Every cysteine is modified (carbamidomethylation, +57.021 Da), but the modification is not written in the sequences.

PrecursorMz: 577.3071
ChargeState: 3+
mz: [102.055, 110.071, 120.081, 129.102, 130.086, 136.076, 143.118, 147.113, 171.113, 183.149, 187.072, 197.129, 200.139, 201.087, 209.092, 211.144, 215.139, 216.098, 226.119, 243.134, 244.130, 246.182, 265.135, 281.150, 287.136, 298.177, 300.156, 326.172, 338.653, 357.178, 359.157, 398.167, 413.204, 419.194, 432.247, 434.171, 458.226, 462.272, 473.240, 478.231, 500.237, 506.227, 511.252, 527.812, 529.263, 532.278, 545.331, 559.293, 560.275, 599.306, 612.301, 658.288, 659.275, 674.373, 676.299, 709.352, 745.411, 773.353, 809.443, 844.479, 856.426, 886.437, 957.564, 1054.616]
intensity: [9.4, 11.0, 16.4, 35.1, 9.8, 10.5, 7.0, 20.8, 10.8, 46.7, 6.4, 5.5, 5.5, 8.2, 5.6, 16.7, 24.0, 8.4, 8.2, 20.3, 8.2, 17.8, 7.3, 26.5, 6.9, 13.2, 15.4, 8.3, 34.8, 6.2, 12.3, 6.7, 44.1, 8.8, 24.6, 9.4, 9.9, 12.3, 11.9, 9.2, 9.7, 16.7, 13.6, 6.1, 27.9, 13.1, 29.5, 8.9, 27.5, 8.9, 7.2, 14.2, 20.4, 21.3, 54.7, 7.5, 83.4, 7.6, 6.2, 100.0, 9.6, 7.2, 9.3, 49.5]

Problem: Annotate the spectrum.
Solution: 147.113 is y1 | 246.182 is y2 | 432.247 is y4 | 545.331 is y5 | 674.373 is y6 | 745.411 is y7 | 844.479 is y8 | 957.564 is y9 | 1054.616 is y10 | 527.812 is y10 2+ | 243.134 is b2 | 357.178 is b3 | 458.226 is b4 | 529.263 is b5 | 676.299 is b6 | 773.353 is b7 | 886.437 is b8 | 129.102 is y1-H2O | 130.086 is y1-NH3 | 511.252 is b5-H2O | 612.301 is b6-CH4SO | 658.288 is b6-H2O | 659.275 is b6-NH3 | 709.352 is b7-CH4SO | 215.139 is a2 | 143.118 is int(VA-CO) | 171.113 is int(VA) | 183.149 is int(PL-CO) | 187.072 is int(GE) | 201.087 is int(AE) | 211.144 is int(PL) | 216.098 is int(NT) | 287.136 is int(NTA) | 300.156 is int(VAE) | 434.171 is int(NTAM[Oxidation]) | 102.055 is imm E

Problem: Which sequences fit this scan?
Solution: LENTAM[Oxidation]PLVAEIGEVK [99%]

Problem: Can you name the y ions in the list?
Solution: y1, y2, y4, y5, y6, y7, y8, y9 and y10.

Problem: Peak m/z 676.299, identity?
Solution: The signal at m/z 676.299 is annotated b6: the first 6 residues (LENTAM), charge 1+.

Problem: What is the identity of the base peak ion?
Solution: What appears at m/z 844.479 is y8, namely the last 8 residues (VAEIGEVK), charge 1+.

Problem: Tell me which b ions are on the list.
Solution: b2, b3, b4, b5, b6, b7 and b8.